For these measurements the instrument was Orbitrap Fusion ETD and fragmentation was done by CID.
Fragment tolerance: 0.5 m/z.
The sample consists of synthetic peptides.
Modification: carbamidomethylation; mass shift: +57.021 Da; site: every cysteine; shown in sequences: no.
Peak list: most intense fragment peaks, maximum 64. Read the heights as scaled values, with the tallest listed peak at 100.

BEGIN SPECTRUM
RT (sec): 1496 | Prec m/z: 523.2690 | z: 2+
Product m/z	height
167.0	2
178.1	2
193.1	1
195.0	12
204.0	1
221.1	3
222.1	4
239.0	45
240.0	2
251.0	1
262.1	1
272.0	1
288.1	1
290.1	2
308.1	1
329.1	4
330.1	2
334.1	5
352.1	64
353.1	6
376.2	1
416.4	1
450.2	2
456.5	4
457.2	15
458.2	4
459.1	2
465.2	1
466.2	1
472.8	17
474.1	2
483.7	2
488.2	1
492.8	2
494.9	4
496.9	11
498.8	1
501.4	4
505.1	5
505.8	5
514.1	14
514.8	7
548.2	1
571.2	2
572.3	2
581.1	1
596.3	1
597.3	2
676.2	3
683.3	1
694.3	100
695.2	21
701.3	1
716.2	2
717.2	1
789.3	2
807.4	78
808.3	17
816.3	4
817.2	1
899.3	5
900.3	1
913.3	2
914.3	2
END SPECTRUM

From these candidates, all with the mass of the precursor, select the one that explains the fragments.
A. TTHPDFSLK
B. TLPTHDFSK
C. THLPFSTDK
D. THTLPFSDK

Option C: THLPFSTDK. Ion types: b and y; matched: 3 for A, 4 for B, 11 for C and 6 for D.

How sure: almost certain, 99%
Explained peaks: 694.3 y6; 807.4 y7; 472.8 y8^2; 239.0 b2; 352.1 b3; 899.3 b8; 676.2 y6-H2O; 789.3 y7-H2O; 221.1 b2-H2O; 334.1 b3-H2O; 514.1 prec-H2O^2; 353.1 b3 iso1; 695.2 y6 iso1; 808.3 y7 iso1; 900.3 b8 iso1